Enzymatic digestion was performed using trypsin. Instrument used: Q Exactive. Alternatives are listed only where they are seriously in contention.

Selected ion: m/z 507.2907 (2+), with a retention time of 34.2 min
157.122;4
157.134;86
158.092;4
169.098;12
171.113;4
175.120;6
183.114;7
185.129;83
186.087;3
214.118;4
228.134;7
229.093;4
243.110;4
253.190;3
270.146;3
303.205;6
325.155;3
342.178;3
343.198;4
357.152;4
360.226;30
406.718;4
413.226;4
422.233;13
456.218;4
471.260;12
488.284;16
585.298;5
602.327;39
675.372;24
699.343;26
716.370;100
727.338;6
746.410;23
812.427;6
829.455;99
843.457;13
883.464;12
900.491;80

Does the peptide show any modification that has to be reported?
No, none.

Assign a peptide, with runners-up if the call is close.
IALNNQGGVK
P(correct): 99%

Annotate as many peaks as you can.
157.134 a2 | 158.092 int QG-CO | 185.129 b2 | 186.087 int QG | 214.118 int GGV | 228.134 int LN | 229.093 int NN | 243.110 int NQ | 303.205 y3 | 342.178 int LNN | 343.198 y4-NH3 | 357.152 int NNQ | 360.226 y4 | 406.718 y8-NH3++ | 471.260 y5-NH3 | 488.284 y5 | 585.298 y6-NH3 | 602.327 y6 | 699.343 y7-NH3 | 716.370 y7 | 812.427 y8-NH3 | 829.455 y8 | 883.464 y9-NH3 | 900.491 y9